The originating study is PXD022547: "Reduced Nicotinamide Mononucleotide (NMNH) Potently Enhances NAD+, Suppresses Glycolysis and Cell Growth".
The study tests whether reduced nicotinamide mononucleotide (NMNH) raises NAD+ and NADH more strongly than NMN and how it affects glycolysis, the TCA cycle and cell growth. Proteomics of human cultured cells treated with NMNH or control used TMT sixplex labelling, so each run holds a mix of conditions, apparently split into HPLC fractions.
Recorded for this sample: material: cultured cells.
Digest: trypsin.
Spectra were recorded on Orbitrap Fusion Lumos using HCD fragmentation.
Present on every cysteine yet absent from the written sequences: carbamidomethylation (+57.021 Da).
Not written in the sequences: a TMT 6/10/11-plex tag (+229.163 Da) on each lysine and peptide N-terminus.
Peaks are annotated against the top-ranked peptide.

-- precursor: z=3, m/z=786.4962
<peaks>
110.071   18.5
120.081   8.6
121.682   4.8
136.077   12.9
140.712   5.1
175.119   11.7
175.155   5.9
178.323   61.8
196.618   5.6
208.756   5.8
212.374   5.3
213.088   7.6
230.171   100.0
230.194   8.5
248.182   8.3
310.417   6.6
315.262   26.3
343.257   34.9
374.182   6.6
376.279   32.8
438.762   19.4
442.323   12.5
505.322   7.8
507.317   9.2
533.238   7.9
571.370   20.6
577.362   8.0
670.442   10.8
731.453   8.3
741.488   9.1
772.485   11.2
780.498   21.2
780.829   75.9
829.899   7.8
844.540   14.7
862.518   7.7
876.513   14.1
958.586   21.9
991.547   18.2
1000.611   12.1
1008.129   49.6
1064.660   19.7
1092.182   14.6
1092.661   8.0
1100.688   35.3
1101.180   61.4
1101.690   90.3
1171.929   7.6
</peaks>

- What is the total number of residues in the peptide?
  A total of 14 residues.

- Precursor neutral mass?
  The m/z less the proton mass (1.00728), all multiplied by 3, is 2356.467 Da.

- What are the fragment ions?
  tag ion 230.17 | prec-NH3^3 780.83 | y13^2 1008.13 | b1 343.26 | y1 376.28 | a1 315.26 | y12^2 958.59 | prec-H2O^3 780.50 | b3 571.37 | y5^2 438.76 | y6 991.55 | y10^2 844.54 | y5 876.51 | b2 442.32 | b4 670.44 | b9^2 741.49 | y8^2 731.45

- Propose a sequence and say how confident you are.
  IVEVLLIKDRETNK 0.99

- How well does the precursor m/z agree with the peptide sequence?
  Calculated m/z: 786.4960; error: +0.2 ppm.